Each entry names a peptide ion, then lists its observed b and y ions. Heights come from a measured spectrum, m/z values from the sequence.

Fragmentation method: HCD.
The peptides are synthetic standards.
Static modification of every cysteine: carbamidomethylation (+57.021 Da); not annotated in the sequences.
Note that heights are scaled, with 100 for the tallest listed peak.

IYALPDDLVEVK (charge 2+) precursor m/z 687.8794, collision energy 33
914.483 | 100 <y8> / 348.192 | 92 <b3> / 277.155 | 80 <b2> / 1098.604 | 34 <y10> / 1027.567 | 12 <y9> / 457.745 | 11 <y8(2+)> / 147.113 | 10 <y1> / 375.224 | 8 <y3> / 587.376 | 7 <y5> / 702.403 | 7 <y6>
246.181 | 6 <y2> / 474.292 | 6 <y4> / 1261.667 | 5 <y11> / 514.287 | 4 <y9(2+)> / 461.276 | 3 <b4> / 817.430 | 3 <y7>

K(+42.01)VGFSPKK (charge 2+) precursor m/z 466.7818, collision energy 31
663.382 | 100 <y6> / 372.261 | 30 <y3> / 762.451 | 21 <y7> / 270.181 | 15 <b2> / 459.293 | 13 <y4> / 147.113 | 9 <y1> / 327.203 | 6 <b3> / 275.208 | 4 <y2> / 606.361 | 4 <y5> / 561.303 | 2 <b5>
474.271 | 1 <b4>

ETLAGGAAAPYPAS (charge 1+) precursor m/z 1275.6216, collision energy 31
274.140 | 100 <y3> / 534.256 | 33 <y5> / 671.336 | 17 <b8> / 605.293 | 14 <y6> / 600.299 | 10 <b7> / 437.203 | 9 <y4> / 742.373 | 6 <b9>

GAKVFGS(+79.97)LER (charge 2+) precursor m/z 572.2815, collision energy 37
356.229 | 100 <b4> / 175.119 | 99 <y1> / 257.161 | 39 <b3> / 788.334 | 23 <y6> / 417.246 | 20 <y3> / 304.162 | 16 <y2> / 503.298 | 12 <b5> / 887.402 | 12 <y7> / 129.066 | 9 <b2>

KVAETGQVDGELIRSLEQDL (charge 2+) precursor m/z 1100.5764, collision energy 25
1035.029 | 100 <b19(2+)> / 928.473 | 75 <b9> / 913.486 | 50 <b17(2+)> / 1272.679 | 50 <y11> / 860.447 | 25 <y7> / 977.516 | 25 <b18(2+)>

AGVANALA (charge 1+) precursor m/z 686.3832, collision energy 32
484.251 | 100 <b6> / 299.171 | 77 <b4> / 228.134 | 72 <b3> / 413.214 | 44 <b5> / 597.336 | 19 <b7> / 203.139 | 18 <y2> / 274.176 | 6 <y3>

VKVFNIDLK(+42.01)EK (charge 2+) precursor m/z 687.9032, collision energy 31
1147.636 | 100 <y9> / 1048.567 | 94 <y8> / 228.171 | 49 <b2> / 638.369 | 49 <y10(2+)> / 901.499 | 41 <y7> / 327.239 | 29 <b3> / 674.372 | 28 <y5> / 559.345 | 24 <y4> / 446.261 | 20 <y3> / 787.456 | 19 <y6>
276.155 | 7 <y2> / 147.113 | 5 <y1> / 701.434 | 5 <b6> / 816.461 | 5 <b7> / 1099.651 | 4 <b9> / 474.307 | 3 <b4> / 1228.694 | 3 <b10> / 929.545 | 2 <b8> / 1275.731 | 2 <y10>

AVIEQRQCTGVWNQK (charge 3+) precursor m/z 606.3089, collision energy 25
823.907 | 100 <y13(2+)> / 767.365 | 48 <y12(2+)> / 702.844 | 23 <y11(2+)> / 171.113 | 17 <b2> / 575.294 | 7 <y4> / 731.383 | 7 <y6> / 638.814 | 6 <y10(2+)> / 284.197 | 4 <b3> / 832.431 | 4 <y7> / 389.214 | 2 <y3>
413.239 | 2 <b4> / 873.441 | 2 <y14(2+)> / 825.458 | 1 <b7> / 992.462 | 1 <y8>